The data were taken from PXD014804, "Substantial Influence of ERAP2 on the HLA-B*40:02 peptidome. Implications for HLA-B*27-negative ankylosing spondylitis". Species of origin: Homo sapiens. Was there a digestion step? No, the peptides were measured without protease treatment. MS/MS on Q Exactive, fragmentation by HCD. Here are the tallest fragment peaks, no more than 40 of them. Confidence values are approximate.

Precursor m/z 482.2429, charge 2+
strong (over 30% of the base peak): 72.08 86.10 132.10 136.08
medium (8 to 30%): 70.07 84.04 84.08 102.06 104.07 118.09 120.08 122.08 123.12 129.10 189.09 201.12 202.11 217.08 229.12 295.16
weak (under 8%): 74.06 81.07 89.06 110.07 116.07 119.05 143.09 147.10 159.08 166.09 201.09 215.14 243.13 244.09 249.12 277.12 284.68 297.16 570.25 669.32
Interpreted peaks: 132.10: y1, 295.16: y2, 217.08: b2, 570.25: b6, 669.32: b7, 189.09: a2, 297.16: int(PAQ), 70.07: P immonium, 72.08: V immonium, 84.04: E-H2O immonium, 86.10: L/I immonium, 102.06: E immonium, 136.08: Y immonium
Top hit: SEGPAQVYL
Confidence: strong, 95%
Other contenders: n/a
Calculated monoisotopic mass: 962.4709 Da | Cleavages seen: 4 of 8 | Protein match: Glutamate-rich WD repeat-containing protein 1 (GRWD1, Q9BQ67) | Neutral mass: 962.471 Da | Stretches of unproven order: S1-E2, G3-Q6